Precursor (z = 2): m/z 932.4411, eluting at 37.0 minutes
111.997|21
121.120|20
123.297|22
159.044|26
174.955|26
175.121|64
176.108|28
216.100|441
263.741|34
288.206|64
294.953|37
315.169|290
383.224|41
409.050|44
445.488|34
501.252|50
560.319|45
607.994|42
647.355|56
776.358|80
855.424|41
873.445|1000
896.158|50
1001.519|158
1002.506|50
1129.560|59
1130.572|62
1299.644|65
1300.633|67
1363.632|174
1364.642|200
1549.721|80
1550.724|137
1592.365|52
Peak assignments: 175.121 = y1+ | 216.100 = b2+ | 288.206 = y2+ | 315.169 = b3+ | 501.252 = b4+ | 560.319 = y5+ | 647.355 = y6+ | 873.445 = y8+ | 1001.519 = y9+ | 1129.560 = y10+ | 1130.572 = y10+ isotope | 1299.644 = y12-CH4SO+ | 1363.632 = y12+ | 1364.642 = y12+ isotope | 1549.721 = y13+ | 1550.724 = y13+ isotope
Candidate: SQVWSM[Oxidation]QQPESSANIR
Assignment confidence: 99%
Elemental formula: C77H122N24O28S
Error: +5.1 ppm
From protein: Fc receptor-like protein 2 (FCRL2, Q96LA5)
Residues: 475-490
Species: Homo sapiens
Measured neutral mass: 1862.868 Da
Order not fixed by the main ion series: S1-Q2, S5-M6, P9-E10, S12-N14

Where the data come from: The sample originates from Homo sapiens. Fragmented using HCD.